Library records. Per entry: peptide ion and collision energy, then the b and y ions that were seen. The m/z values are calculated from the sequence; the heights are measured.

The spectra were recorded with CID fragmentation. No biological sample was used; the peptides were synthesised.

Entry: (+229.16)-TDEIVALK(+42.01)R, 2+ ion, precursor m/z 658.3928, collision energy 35
331.2179=13 b1
345.2245=6 y2
446.2448=100 b2
458.3085=8 y3
529.3456=23 y4
575.2874=47 b3
628.4141=29 y5
688.3715=37 b4
741.4981=37 y6
787.4399=42 b5
858.4770=50 b6
870.5407=80 y7
971.5611=36 b7
985.5677=23 y8
1141.6666=21 b8

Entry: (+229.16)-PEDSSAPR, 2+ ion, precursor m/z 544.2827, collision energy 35
175.1190=5 y1
272.1717=5 y2
343.2088=3 y3
430.2408=4 y4
456.2656=15 b2
517.2729=100 y5
571.2925=92 b3
632.2998=12 y6
658.3245=4 b4
745.3566=7 b5
761.3424=2 y7
816.3937=28 b6
913.4465=11 b7

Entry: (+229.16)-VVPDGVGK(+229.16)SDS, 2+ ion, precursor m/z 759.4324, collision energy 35
329.2386=42 b1
428.3070=35 b2
439.7427=2 y7++
545.7825=2 y9++
595.3167=3 y10++
605.8817=6 b8++
640.3867=51 b4
649.3976=6 b9++
665.3668=3 y4
697.4082=6 b5
706.9111=100 b10++
722.3882=15 y5
796.4766=5 b6
821.4566=2 y6
853.4981=1 b7
878.4781=59 y7
993.5050=4 y8
1090.5577=55 y9
1189.6262=14 y10

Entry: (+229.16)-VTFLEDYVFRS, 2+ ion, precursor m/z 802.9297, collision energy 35
329.2386=11 b1
409.2194=2 y3
430.2863=8 b2
458.2140=3 y7++
508.2878=2 y4
577.3547=12 b3
671.3511=100 y5
690.4388=17 b4
750.4084=37 b10++
786.3781=15 y6
819.4814=14 b5
915.4207=9 y7
934.5083=85 b6
1028.5048=11 y8
1097.5717=12 b7
1175.5731=9 y9
1196.6400=12 b8
1276.6208=28 y10
1343.7085=5 b9

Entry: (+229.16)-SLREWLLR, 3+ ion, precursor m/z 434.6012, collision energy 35
175.1190=24 y1
288.2030=22 y2
293.6974=22 b3++
294.1868=7 y4++
317.2022=12 b1
358.2186=37 b4++
358.7081=15 y5++
401.2871=44 y3
451.2583=17 b5++
493.3007=22 y7++
507.8003=63 b6++
564.3423=100 b7++
586.3874=27 b3
587.3664=54 y4
716.4090=17 y5
1014.5934=2 b6

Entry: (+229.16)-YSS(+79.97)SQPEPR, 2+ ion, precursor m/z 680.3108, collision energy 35
272.1717=100 y2
393.2336=9 b1
401.2143=3 y3
480.2656=8 b2
484.1977=1 y8++
498.2671=93 y4
626.3256=11 y5
647.2639=8 b3
713.3577=55 y6
734.2960=2 b4
862.3546=68 b5
880.3560=4 y7
967.3881=3 y8
1088.4498=63 b7
1185.5027=2 b8

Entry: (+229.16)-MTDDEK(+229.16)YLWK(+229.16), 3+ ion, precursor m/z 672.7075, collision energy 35
361.2107=8 b1
376.2757=38 y1
462.2584=4 b2
562.3550=33 y2
577.2853=48 b3
589.8100=18 b6++
598.3838=31 y5++
662.9051=100 y6++
675.4391=6 y3
692.3123=68 b4
720.4186=83 y7++
727.8837=33 b8++
777.9321=7 y8++
820.9233=11 b9++
821.3549=26 b5
828.4559=27 y9++
838.5024=16 y4
1341.6760=1 b7
1454.7601=2 b8

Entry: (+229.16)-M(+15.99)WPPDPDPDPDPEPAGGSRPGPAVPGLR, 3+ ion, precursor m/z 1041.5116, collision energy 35
377.2056=1 b1
563.2849=2 b2
694.8915=7 y15++
709.4355=1 y7
807.9391=100 y17++
863.5098=2 y9
872.4174=22 b5
913.9790=60 y19++
1020.0189=63 y21++
1084.4971=16 b7
1126.0587=25 y23++
1280.6250=2 y26++
1296.5768=13 b9
1508.6565=9 b11

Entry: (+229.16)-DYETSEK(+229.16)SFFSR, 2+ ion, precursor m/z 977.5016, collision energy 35
345.1971=8 b1
409.2194=1 y3
500.7925=3 y6++
508.2605=3 b2
556.2878=2 y4
608.8298=2 y8++
637.3031=12 b3
643.3198=4 y5
656.3453=2 b7++
659.3536=12 y9++
699.8613=1 b8++
723.8749=1 y10++
738.3508=4 b4
773.3955=6 b9++
805.4066=100 y11++
825.3828=3 b5
846.9297=8 b10++
890.4457=15 b11++
954.4254=10 b6
1000.5778=15 y6
1129.6204=3 y7
1216.6523=6 y8
1311.6832=3 b7
1317.7001=11 y9
1398.7153=1 b8
1446.7427=4 y10
1545.7837=1 b9
1609.8059=7 y11
1692.8522=1 b10
1779.8842=4 b11

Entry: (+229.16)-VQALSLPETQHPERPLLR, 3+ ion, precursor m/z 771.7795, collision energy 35
288.2030=4 y2
327.7241=13 y5++
329.2386=17 b1
401.2871=3 y3
440.7718=8 y7++
457.2972=17 b2
498.3398=26 y4
509.3012=4 y8++
528.3343=19 b3
573.3306=1 y9++
623.8544=100 y10++
641.4184=26 b4
654.4410=24 y5
688.3757=3 y11++
717.4011=28 b11++
728.4504=54 b5
736.9020=46 y12++
783.4835=4 y6
793.4441=18 y13++
830.4488=31 b13++
836.9601=29 y14++
841.5345=41 b6
880.5363=21 y7
893.5021=32 y15++
908.4994=19 b14++
929.0207=38 y16++
938.5872=5 b7
957.0258=15 b15++
993.0500=85 y17++
1013.5678=36 b16++
1017.5952=5 y8
1067.6299=28 b8
1070.1099=73 b17++
1145.6538=5 y9
1168.6775=5 b9
1296.7361=14 b10
1433.7950=3 b11
1659.8904=4 b13

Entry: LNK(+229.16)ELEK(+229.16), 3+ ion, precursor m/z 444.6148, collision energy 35
228.1343=7 b2
253.1628=1 y2++
293.1997=12 b3++
309.7048=4 y3++
357.7210=31 b4++
374.2261=3 y4++
376.2757=38 y1
414.2631=43 b5++
478.7843=13 b6++
505.3183=100 y2
552.8551=22 y5++
585.3922=8 b3
609.8765=6 y6++
618.4024=21 y3
714.4348=10 b4
747.4450=3 y4

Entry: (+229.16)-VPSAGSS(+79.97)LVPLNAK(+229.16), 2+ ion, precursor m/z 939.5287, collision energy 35
329.2386=20 b1
376.2757=12 y1
447.3128=5 y2
513.3234=3 b3
561.3558=6 y3
584.3605=4 b4
641.3820=3 b5
674.4398=2 y4
726.8867=8 y12++
728.4140=4 b6
771.4926=100 y5
775.4131=9 y13++
870.5610=16 y6
895.4124=7 b7
983.6451=16 y7
1008.4965=1 b8
1107.5648=32 b9
1150.6434=2 y8
1294.6969=3 y10
1317.7017=2 b11
1365.7340=2 y11
1431.7446=2 b12
1452.7661=14 y12
1502.7817=3 b13
1549.8188=19 y13

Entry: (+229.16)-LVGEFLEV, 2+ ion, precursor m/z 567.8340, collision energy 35
247.1288=27 y2
343.2543=7 b1
442.3227=7 b2
499.3441=7 b3
507.2813=20 y4
628.3867=33 b4
775.4551=33 b5
888.5392=100 b6
1017.5818=27 b7

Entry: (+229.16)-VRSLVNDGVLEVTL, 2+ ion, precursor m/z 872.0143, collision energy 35
507.3007=40 b7++
535.8114=6 b8++
585.3456=19 b9++
641.8876=18 b10++
685.4558=3 b4
706.4089=100 b11++
730.4345=2 y7
755.9432=87 b12++
784.5242=21 b5
806.4670=33 b13++
845.4615=1 y8
898.5671=2 b6
1013.5941=37 b7
1070.6156=2 b8
1169.6840=12 b9
1282.7681=7 b10
1411.8107=7 b11
1510.8790=4 b12